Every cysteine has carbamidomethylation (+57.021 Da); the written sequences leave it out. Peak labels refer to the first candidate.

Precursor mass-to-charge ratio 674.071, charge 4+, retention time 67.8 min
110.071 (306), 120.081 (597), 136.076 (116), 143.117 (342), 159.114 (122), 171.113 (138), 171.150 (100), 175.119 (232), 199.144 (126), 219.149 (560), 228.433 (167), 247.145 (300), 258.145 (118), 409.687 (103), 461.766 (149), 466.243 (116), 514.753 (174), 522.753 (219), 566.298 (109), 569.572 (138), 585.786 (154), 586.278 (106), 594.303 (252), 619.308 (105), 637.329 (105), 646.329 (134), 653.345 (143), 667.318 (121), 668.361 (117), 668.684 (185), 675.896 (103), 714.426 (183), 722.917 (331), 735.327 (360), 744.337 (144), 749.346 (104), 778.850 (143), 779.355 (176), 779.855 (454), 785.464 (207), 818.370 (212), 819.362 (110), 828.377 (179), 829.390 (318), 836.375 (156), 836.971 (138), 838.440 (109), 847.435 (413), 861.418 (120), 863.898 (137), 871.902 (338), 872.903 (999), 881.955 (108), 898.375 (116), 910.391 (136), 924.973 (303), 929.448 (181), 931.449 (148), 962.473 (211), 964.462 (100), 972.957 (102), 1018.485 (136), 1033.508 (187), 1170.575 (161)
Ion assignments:
imm H	110.071
imm F	120.081
imm Y	136.076
internal VA-28	143.117
internal VA	171.113
y1	175.119
a2	219.149
b2	247.145
internal SVA	258.145
y3	466.243
y10^2	585.786
y4	594.303
y12-18^2	735.327
y12^2	744.337
b7	749.346
y13^2	779.855
b8-18	818.370
b8-17	819.362
y14^2	829.390
b8	836.375
y7	847.435
y15-18^2	863.898
y15^2	872.903
y16^2	929.448
b9-18	931.449
y8	962.473
y17-17^2	964.462
y17^2	972.957
b10-18	1018.485
y9	1033.508
y10	1170.575
Interpretation: VFGETTNSLSVAW(ox)DHADGPVQQYR
Estimated probability: 75%
Observed mass: 2692.255 Da

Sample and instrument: Organism: Rattus norvegicus. Experimental condition: material: decellularized polycaprolactone fiber reinforced biotube. Proteins were subjected to digestion with trypsin. MS instrument: Orbitrap Fusion | fragmentation: HCD.